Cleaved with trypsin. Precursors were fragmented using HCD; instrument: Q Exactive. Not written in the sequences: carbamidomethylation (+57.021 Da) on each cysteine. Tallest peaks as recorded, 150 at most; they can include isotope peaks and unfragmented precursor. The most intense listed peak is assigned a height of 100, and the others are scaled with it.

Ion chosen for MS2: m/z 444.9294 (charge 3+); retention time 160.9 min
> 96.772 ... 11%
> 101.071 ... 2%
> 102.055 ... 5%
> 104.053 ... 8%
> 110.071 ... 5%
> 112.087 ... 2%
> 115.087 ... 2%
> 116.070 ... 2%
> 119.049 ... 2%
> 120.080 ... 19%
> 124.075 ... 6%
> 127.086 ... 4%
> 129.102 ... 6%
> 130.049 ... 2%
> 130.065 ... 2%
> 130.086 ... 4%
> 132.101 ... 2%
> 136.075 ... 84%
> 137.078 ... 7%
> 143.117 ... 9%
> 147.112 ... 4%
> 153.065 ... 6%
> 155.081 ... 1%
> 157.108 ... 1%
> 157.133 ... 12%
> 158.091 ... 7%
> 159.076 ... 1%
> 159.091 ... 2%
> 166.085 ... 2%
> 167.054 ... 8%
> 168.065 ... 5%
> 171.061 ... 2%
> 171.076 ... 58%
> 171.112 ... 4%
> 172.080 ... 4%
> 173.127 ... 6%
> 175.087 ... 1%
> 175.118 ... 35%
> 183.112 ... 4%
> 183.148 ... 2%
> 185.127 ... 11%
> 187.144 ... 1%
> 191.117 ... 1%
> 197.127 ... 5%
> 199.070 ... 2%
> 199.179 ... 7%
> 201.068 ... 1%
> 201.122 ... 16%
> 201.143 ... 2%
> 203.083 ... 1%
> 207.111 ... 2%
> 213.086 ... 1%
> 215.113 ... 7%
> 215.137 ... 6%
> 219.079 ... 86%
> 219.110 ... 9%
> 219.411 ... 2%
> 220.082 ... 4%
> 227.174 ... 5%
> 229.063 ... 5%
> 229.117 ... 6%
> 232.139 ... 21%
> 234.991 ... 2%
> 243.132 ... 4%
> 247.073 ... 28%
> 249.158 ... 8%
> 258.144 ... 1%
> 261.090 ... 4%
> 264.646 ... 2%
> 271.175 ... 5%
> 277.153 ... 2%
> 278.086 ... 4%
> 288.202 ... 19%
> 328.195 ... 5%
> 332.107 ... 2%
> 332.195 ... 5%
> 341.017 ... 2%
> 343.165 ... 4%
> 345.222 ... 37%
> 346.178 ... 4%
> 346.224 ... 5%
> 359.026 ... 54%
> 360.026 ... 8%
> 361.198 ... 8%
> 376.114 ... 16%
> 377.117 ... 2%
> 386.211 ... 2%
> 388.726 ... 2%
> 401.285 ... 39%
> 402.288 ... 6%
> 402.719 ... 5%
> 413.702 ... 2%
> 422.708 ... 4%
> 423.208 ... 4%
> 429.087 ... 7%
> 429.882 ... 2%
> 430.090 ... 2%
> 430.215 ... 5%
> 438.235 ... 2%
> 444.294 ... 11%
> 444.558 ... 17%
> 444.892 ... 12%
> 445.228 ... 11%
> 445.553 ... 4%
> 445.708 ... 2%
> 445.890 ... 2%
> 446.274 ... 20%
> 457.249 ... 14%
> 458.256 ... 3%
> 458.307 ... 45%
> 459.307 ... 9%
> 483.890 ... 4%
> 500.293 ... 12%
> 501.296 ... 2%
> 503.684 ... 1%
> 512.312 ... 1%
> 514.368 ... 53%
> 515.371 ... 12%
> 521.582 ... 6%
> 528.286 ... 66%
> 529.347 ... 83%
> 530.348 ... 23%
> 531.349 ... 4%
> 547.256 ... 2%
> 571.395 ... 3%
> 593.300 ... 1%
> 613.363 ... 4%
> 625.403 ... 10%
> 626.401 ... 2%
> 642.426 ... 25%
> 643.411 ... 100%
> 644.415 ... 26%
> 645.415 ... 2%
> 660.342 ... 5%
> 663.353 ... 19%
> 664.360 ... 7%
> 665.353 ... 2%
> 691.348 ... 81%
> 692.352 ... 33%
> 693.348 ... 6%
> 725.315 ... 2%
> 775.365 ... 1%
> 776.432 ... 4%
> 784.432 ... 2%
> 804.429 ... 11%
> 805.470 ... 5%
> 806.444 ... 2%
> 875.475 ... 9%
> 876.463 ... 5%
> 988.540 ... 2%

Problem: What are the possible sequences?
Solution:
1) RAASAAYLALLGR, 0.99

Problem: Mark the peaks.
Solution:
y1 175.118
y2 232.139
y3 345.222
y4 458.307
y5 529.347
y6 642.426
b4 386.211
b5 457.249
b6 528.286
b6++ 264.646
b7 691.348
b7++ 346.178
b8 804.429
b8++ 402.719
b9 875.475
b9++ 438.235
y1-H2O 157.108
y1-NH3 158.091
y2-NH3 215.113
y3-NH3 328.195
y5-NH3 512.312
y6-NH3 625.403
a6 500.293
a7 663.353
a8 776.432
internal-LG-CO 143.117
internal-LA-CO 157.133
internal-AS 159.076
internal-LG 171.112
internal-LA 185.127
internal-LL-CO 199.179
internal-LL 227.174
internal-YL-CO 249.158
internal-YL 277.153
imm(R-NH3) 112.087
imm(Y) 136.075
imm(Y) isotope 137.078
y3 isotope 346.224
b5 isotope 458.256
y4 isotope 459.307
a6 isotope 501.296
y5 isotope 530.348
y5 2nd isotope 531.349
y6-NH3 isotope 626.401
a7 isotope 664.360
b7 isotope 692.352

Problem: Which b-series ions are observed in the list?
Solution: b4, b5, b6, b7, b8 and b9.

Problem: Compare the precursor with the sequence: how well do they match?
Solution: By calculation the m/z is 444.9297, which means an error of -0.7 ppm.

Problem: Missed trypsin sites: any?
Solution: 1, after R1.

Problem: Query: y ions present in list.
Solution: y1, y2, y3, y4, y5 and y6.